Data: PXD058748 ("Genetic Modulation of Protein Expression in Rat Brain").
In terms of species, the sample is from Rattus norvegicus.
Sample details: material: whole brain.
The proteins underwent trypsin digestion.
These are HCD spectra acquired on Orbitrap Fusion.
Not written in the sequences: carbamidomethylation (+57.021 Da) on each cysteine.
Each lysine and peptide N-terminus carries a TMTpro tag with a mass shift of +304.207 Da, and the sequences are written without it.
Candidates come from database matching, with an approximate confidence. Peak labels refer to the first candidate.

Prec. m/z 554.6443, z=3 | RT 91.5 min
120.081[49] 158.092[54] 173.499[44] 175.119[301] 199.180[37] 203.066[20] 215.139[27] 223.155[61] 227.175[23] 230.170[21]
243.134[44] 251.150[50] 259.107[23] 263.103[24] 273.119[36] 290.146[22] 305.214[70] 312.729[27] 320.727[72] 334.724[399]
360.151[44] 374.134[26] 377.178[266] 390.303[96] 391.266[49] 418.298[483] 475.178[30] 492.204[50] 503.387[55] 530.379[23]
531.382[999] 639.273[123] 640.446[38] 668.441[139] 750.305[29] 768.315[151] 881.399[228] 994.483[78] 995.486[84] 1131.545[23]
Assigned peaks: {"immonium F": 120.08, "y1-NH3": 158.09, "y1": 175.12, "IL-CO internal": 199.18, "DS internal": 203.07, "LE-CO internal": 215.14, "LH-CO internal": 223.16, "IL internal": 227.18, "LE internal": 243.13, "LH internal": 251.15, "FD internal": 263.10, "y2-NH3": 273.12, "y2": 290.15, "intact tag": 305.21, "b3^2": 334.72, "y3-NH3": 360.15, "y3": 377.18, "a1": 390.30, "b4^2": 391.27, "b1": 418.30, "y4-NH3": 475.18, "y4": 492.20, "a2": 503.39, "b2": 531.38, "y5": 639.27, "a3": 640.45, "b3": 668.44, "y6-H2O": 750.31, "y6": 768.32, "y7": 881.40, "y8": 994.48, "y8+i": 995.49, "y9": 1131.55}
Matches:
1. LLHILEFDSDR | confident
Modifications: only the fixed ones; Elemental formula: C69[13C]7H121N17[15N]2O22; Error: +0.1 ppm; Share of listed intensity explained: 95%; Bonds covered: 10 of 10; Protein match: Phospholipid-transporting ATPase (Atp11b, A0A8I6ATU1)